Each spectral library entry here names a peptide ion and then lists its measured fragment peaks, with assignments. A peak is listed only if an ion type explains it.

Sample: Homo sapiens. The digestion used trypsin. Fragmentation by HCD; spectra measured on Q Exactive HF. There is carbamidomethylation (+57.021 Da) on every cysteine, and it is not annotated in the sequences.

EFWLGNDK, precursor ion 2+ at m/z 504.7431
> 84.04	1294 immonium E-H2O
> 84.08	1804 immonium K-NH3
> 86.10	10000 immonium L/I
> 87.06	755 immonium N
> 102.05	881 a1
> 120.08	3425 immonium F
> 129.10	2297 y1-H2O
> 130.09	880 y1-NH3
> 147.11	1406 y1
> 159.09	6636 immonium W
> 249.12	2467 a2
> 262.14	1046 y2
> 277.12	492 b2
> 358.17	544 y3-H2O
> 376.18	525 y3
> 433.20	4573 y4
> 445.19	735 b3-H2O
> 546.29	3044 y5
> 732.37	1650 y6
Est. probability: 99%

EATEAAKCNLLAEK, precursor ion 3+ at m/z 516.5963
> 129.10	10000 y1-H2O
> 130.09	2885 y1-NH3
> 133.04	1026 immonium C(cam)
> 147.11	5102 y1
> 173.09	5025 a2
> 183.08	2980 b2-H2O
> 201.09	1637 b2
> 258.15	2878 y2-H2O
> 276.16	2064 y2
> 284.12	2732 b3-H2O
> 302.14	637 b3
> 347.19	5156 y3
> 388.17	922 int(CNL)
> 460.28	3939 y4
> 488.27	1677 y8^2
> 523.79	2022 y9^2
> 559.30	3262 y10^2
> 573.36	1800 y5
> 614.82	1645 y11-H2O^2
> 623.83	683 y11^2
> 674.36	759 y12^2
> 687.40	833 y6
> 829.42	669 y7-H2O
> 843.37	429 b8-H2O
> 847.43	4883 y7
Est. probability: 99%

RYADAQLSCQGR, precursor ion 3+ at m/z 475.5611
> 101.07	1805 immonium Q
> 112.09	2167 immonium R-NH3
> 136.08	2386 immonium Y
> 157.11	2281 y1-H2O
> 158.09	746 y1-NH3
> 175.12	5537 y1
> 232.14	898 y2
> 343.17	653 y3-NH3
> 360.20	10000 y3
> 391.21	872 b3
> 506.24	4623 b4
> 520.23	1805 y4
> 577.27	2199 b5
> 607.25	5264 y5
> 677.34	760 a6
> 705.33	4142 b6
> 720.34	1088 y6
Est. probability: 99%

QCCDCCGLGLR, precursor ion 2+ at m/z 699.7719
> 101.07	1328 a1
> 133.04	3228 immonium C(cam)
> 158.09	403 y1-NH3
> 171.11	262 int(GL)
> 175.12	3721 y1
> 261.10	348 a2
> 271.08	1207 b2-H2O
> 272.07	2058 b2-NH3
> 276.06	1554 int(CD)
> 288.20	836 y2
> 289.10	1388 b2
> 328.20	268 y3-NH3
> 345.22	6221 y3
> 432.10	876 b3-NH3
> 436.09	925 int(CCD)
> 458.31	1423 y4
> 515.33	4973 y5
> 546.14	1470 b4-H2O
> 547.13	1930 b4-NH3
> 564.15	784 b4
> 675.36	3809 y6
> 690.77	10000 precursor-H2O^2
> 707.16	253 b5-NH3
> 818.37	261 y7-NH3
> 835.39	5933 y7
> 950.42	5098 y8
> 1092.43	330 y9-H2O
> 1110.45	6113 y9
> 1270.48	952 y10
Est. probability: 99%

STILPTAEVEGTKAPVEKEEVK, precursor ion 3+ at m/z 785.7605
> 171.08	1384 b2-H2O
> 189.09	2126 b2
> 246.18	564 y2
> 284.16	9744 b3-H2O
> 302.17	3919 b3
> 375.22	438 y3
> 399.19	1889 int(PTAE)
> 470.26	401 y8-H2O^2
> 498.25	470 int(PTAEV)
> 504.26	516 y4
> 627.30	446 int(PTAEVE)
> 632.37	491 y5
> 761.39	389 y6
> 871.96	1396 y16^2
> 922.49	463 y17^2
> 922.98	977 y17^2 isotope
> 957.52	2492 y8
> 962.00	983 y18-H2O^2
> 962.50	1443 y18-NH3^2
> 971.01	10000 y18^2
> 1084.10	391 y20^2
> 1156.65	440 y10
> 1314.72	1287 y12
> 1443.75	1561 y13
Est. probability: 99%